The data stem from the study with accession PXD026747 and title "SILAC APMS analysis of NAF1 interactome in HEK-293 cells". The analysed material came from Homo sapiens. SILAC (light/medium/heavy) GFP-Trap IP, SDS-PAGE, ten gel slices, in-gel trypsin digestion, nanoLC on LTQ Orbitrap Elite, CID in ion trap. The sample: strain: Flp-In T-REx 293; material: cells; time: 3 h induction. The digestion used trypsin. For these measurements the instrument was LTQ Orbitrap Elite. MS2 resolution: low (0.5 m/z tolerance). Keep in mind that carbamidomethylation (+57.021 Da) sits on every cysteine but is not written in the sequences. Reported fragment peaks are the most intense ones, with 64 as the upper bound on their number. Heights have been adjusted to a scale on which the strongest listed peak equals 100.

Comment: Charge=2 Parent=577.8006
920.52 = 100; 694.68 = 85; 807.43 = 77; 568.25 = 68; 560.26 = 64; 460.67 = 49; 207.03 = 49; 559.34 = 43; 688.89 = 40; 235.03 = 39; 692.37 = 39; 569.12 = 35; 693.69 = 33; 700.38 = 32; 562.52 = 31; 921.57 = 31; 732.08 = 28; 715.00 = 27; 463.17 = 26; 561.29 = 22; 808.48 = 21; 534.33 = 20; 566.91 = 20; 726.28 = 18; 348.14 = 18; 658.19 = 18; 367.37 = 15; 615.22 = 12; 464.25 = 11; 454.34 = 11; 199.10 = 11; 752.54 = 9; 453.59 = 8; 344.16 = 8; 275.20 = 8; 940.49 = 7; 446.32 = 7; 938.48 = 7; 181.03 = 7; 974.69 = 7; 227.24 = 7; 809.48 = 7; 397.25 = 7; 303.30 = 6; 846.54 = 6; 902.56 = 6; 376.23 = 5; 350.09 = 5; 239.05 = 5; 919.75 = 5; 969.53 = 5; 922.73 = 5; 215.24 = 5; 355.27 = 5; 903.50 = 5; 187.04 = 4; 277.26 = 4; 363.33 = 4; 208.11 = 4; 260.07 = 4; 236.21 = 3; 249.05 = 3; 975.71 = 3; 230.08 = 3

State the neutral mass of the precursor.
1153.587 Da = 2 × (m/z − 1.00728).

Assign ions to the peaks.
y1 181.03, y2 367.37, y5 692.37, y6 807.43, y7 920.52, y7^2+ 460.67, y8^2+ 534.33, b2 235.03, b3 348.14, b4 463.17, y2-17 350.09, a2 207.03, b5-18 or y4-17 560.26, b4 M+1 464.25, y6 M+1 808.48, y7 M+1 921.57

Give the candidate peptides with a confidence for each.
SFLDDPIWR(+6)
Confidence: very strong
Close rivals: nothing close